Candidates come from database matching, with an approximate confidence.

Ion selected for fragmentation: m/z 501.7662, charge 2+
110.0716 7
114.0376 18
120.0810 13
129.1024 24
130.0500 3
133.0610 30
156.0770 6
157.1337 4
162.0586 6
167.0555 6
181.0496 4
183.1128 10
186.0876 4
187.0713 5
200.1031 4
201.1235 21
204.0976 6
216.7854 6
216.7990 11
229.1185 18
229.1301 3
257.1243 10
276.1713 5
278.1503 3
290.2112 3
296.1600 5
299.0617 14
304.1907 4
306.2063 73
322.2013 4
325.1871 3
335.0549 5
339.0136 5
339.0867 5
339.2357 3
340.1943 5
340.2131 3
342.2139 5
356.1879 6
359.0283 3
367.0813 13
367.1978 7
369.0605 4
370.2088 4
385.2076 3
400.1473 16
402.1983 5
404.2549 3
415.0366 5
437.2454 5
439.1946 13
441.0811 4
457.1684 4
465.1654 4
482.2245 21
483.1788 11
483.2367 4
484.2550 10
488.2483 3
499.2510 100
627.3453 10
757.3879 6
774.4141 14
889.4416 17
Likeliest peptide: IDFKPPTAN
Estimated confidence: near certain
Elemental formula: C46H71N11O14; Monoisotopic mass: 1001.5182 Da; Share of listed intensity explained: 45%; Neutral mass: 1001.518 Da; Peptide ends: one end was not made by the enzyme; Order not shown by the fragments: P6-T7
Peaks accounted for:
| m/z | ion |
|---|---|
| 120.0810 | imm F |
| 133.0610 | y1 |
| 186.0876 | y2-18 |
| 187.0713 | y2-17 |
| 201.1235 | a2 |
| 204.0976 | y2 |
| 229.1185 | b2 |
| 276.1713 | int. FK |
| 278.1503 | int. PPT-18 |
| 296.1600 | int. PPT |
| 367.1978 | int. PPTA |
| 402.1983 | y4 |
| 482.2245 | y5-17 |
| 488.2483 | int. DFKP |
| 499.2510 | y5 |
| 627.3453 | y6 |
| 757.3879 | y7-17 |
| 774.4141 | y7 |
| 889.4416 | y8 |

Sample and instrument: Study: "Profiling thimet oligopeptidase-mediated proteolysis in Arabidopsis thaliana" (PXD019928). Derived from Arabidopsis thaliana. Leaves ground in liquid N2, extracted with 10% TCA in acetone; peptides isolated by SCX SPE, desalted on C18; nanoLC on HSS T3 C18, 5-40% acetonitrile gradient; Q Exactive HF-X positive mode, top-20 DDA HCD. Conditions of this sample: strain: Col-0; material: leaf (rosette); genotype: wild type; time: 6 weeks; extract: TCA/acetone extract, SCX peptide enrichment. The proteins underwent trypsin digestion. The measurements were made on Q Exactive HF-X.